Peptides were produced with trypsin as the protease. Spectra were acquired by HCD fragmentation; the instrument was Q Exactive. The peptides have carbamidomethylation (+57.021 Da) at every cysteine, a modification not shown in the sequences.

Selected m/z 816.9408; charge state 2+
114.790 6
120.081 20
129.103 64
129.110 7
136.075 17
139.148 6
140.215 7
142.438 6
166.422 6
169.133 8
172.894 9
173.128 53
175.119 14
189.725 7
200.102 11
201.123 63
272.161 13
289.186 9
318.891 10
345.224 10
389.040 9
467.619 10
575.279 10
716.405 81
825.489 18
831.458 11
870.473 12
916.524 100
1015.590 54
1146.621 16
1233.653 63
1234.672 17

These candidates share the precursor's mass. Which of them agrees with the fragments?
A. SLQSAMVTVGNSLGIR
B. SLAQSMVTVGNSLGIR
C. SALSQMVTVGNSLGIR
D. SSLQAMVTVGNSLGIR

B (SLAQSMVTVGNSLGIR). The b and y ion matches total 7 for A, 9 for B, 7 for C and 6 for D.

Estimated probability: 99%
Fragment annotation: 173.128 (a2) | 175.119 (y1) | 200.102 (int(AQ)) | 201.123 (b2) | 272.161 (b3) | 345.224 (y3) | 716.405 (y7) | 916.524 (y9) | 1015.590 (y10) | 1146.621 (y11) | 1233.653 (y12)